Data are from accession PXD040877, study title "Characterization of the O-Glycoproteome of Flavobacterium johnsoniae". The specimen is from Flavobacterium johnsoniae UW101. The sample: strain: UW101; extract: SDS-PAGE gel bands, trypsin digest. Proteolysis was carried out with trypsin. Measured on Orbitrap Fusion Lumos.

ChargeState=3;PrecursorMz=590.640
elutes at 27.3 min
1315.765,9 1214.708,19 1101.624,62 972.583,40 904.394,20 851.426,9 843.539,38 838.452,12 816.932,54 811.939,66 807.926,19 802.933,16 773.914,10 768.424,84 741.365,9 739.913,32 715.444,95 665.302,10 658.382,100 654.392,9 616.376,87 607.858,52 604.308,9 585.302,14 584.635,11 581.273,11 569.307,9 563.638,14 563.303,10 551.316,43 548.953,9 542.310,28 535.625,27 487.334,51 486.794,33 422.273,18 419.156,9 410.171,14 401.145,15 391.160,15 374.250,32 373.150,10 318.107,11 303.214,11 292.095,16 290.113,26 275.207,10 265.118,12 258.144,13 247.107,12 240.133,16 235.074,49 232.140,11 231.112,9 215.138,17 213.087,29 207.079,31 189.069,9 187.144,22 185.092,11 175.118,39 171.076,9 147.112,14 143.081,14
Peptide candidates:
#1 M(+15.99)SGYTIEEKVEIAKR - confident, 99%
Formula: C76H128N20O26S
Theoretical neutral mass: 1768.9029 Da
Bonds covered: 14 of 14
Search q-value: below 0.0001
From protein: Lon protease (lon, A5FG89)
Location: 525-539
Observed mass: 1768.898 Da
Order not fixed by the main ion series: none
Peak annotations:
- 658.382: y11²⁺
- 715.444: y6
- 616.376: y5
- 768.424: y13²⁺
- 811.939: y14²⁺
- 1101.624: y9
- 607.858: y10²⁺
- 487.334: y4
- 235.074: b2
- 551.316: y9²⁺
- 972.583: y8
- 175.118: y1
- 843.539: y7
- 486.794: y8²⁺
- 374.250: y3
- 739.913: y12²⁺
- 207.079: a2
- 542.310: y9-H2O²⁺
- 187.144: int TI-CO
- 1214.708: y10
- 422.273: y7²⁺
- 215.138: int TI
- 292.095: b3
- 240.133: int EK-H2O
- 802.933: y14-H2O²⁺
- 391.160: b4-CH4SO
- 258.144: int EK
- 247.107: int YT-H2O
- 265.118: int YT
- 584.635: precursor-H2O³⁺
- 303.214: y2
- 1315.765: y11
- 569.307: precursor-CH4SO³⁺
- 171.076: b2-CH4SO